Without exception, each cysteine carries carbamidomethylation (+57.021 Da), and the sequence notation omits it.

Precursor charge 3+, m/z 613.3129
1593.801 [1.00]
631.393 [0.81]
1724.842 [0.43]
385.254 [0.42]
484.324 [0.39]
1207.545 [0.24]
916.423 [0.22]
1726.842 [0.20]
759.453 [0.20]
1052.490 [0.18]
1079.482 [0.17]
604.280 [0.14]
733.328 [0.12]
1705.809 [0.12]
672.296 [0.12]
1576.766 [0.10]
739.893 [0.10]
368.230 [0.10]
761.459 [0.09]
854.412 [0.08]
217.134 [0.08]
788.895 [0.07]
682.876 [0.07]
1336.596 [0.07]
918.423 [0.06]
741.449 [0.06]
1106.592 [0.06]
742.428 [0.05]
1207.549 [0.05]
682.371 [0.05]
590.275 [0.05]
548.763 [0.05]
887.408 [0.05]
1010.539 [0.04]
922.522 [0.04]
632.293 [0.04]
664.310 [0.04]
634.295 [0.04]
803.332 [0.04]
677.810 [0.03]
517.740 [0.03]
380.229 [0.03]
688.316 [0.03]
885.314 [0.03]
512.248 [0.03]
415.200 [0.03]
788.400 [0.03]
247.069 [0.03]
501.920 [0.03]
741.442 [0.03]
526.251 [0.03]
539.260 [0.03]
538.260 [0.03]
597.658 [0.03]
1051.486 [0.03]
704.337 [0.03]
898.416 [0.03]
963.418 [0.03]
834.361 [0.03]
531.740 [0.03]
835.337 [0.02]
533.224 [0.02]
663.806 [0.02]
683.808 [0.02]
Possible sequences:
* LMDDRTPSYQFVPIR (prob. 99%)
Mods: none; Chemical formula: C82H128N22O24S; Mass error: -1.3 ppm; Explained intensity: 73%; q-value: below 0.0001; Protein: TonB-dependent receptor (CCNA_03248, A0A0H3CB68); Protein's organism: Caulobacter vibrioides; Measured neutral mass: 1836.917 Da; Residues the ladder does not order: R5-T6, P13-R15
Annotation: 217.134 (a2), 368.230 (y3-NH3), 380.229 (y6(2+)), 385.254 (y3), 415.200 (b7(2+)), 484.324 (y4), 531.740 (b9-NH3(2+)), 604.280 (b10(2+)), 631.393 (y5), 677.810 (b11(2+)), 682.371 (y11(2+)), 682.876 (y11(2+) M+1), 739.893 (y12(2+)), 742.428 (y6-NH3), 759.453 (y6), 788.400 (y13-H2O(2+)), 788.895 (y13-NH3(2+)), 854.412 (y14-NH3(2+)), 898.416 (b8-H2O), 916.423 (b8), 922.522 (y7), 1051.486 (a9), 1079.482 (b9), 1106.592 (y9), 1207.545 (b10), 1336.596 (b11-H2O), 1576.766 (y13-NH3), 1593.801 (y13), 1724.842 (y14)

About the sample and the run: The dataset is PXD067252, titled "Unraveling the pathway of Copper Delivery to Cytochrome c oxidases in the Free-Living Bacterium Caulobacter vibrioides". Sample: Caulobacter vibrioides NA1000. The protein sample was treated with trypsin for digestion. Analysis was carried out on timsTOF Pro.